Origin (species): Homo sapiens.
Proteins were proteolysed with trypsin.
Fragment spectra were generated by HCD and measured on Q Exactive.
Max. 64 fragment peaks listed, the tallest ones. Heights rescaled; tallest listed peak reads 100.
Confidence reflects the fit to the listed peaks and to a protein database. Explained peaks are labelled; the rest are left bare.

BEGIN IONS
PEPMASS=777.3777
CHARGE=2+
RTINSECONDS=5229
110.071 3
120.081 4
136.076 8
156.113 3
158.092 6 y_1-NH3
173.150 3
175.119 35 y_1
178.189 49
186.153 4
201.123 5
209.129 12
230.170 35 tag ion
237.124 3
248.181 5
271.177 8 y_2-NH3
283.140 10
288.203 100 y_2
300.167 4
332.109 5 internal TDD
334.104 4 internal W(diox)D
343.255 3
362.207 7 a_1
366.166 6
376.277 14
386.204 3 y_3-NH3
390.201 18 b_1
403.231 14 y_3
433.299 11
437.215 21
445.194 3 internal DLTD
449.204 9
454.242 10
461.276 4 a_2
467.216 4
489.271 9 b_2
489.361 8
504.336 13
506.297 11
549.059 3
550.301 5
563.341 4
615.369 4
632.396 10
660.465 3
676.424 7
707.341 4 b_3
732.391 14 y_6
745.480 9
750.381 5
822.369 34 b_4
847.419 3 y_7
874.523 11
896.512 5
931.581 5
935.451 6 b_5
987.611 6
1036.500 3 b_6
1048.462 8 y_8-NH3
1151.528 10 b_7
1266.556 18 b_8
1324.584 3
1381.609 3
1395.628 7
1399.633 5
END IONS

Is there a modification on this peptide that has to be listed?
Yes, the peptide has a TMT 6/10/11-plex tag on the N-terminus, carbamidomethylation on C1 and dioxidation on W3.

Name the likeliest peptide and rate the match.
(tmt)-C(cam)VW(diox)DLTDDLR
Confidence in the match: 0.90